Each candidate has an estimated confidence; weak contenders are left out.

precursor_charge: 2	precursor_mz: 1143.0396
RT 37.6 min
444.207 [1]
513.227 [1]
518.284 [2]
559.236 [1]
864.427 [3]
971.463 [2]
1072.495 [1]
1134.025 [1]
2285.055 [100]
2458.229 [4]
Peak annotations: 518.284 y4, 444.207 b4, 559.236 b5, 1134.025 parent-H2O 2+, 2285.055 parent
Assignment: TNEVDGYEALQLGFDDKNEK
Reliability: 0.60
Observed mass: 2284.065 Da

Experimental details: In terms of species, the sample is from Flavobacterium johnsoniae. The protease here was trypsin. Which instrument? timsTOF Pro.